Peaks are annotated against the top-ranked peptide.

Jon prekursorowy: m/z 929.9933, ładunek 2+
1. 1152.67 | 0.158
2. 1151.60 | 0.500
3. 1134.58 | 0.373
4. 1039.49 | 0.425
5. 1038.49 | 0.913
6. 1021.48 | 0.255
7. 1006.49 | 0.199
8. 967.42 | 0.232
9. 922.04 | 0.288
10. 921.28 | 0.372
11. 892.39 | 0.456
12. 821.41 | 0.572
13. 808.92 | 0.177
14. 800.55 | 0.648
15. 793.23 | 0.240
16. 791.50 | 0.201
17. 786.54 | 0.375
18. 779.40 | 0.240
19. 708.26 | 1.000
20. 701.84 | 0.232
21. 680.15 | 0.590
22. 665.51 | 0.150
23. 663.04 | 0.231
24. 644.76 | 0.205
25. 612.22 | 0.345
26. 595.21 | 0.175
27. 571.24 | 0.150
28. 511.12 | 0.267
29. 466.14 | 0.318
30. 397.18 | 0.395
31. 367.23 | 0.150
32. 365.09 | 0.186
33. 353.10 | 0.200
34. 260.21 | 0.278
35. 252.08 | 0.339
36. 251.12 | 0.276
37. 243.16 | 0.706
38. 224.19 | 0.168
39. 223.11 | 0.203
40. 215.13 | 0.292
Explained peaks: 260.21 is y2 +IK; 397.18 is y3 +H; 511.12 is y4 +N; 612.22 is y5 +T; 967.42 is y8 +NQI; 1038.49 is y9 +A; 1151.60 is y10 +I; 644.76 is y11^2+ +H; 701.84 is y12^2+ +N; 808.92 is y14^2+ +VD; 243.16 is b2 +IE; 571.24 is b5 +VDN; 708.26 is b6 +H; 821.41 is b7 +I; 892.39 is b8 +A; 1006.49 is b9 +N; 1134.58 is b10 +Q; 800.55 is b14^2+; 595.21 is y5-NH3; 1021.48 is y9-NH3; 215.13 is a2; 793.23 is a7; 921.28 is parent-H2O^2+; 1039.49 is y9 isotope; 1152.67 is y10 isotope
Proposed peptide: IEVDNHIANQITNHIK (prob. 0.99)
Mods: none; Molecular formula: C80H131N25O26; Monoisotopic mass: 1857.9697 Da; Error: +1.3 ppm; Intensity explained: 71%; Backbone bonds with an ion: 12 of 15; Protein: Uncharacterized protein YqaP (yqaP, P45913); Protein's organism: Bacillus subtilis; Order not shown by the fragments: I1-E2, V3-D4, I15-K16

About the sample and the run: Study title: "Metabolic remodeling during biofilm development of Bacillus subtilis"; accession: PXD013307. The sample comes from Bacillus subtilis subsp. subtilis NCIB 3610 = ATCC 6051 = DSM 10. Protease used: trypsin. Dissociation method: HCD. The fragment scans are low resolution (about ±0.5 m/z).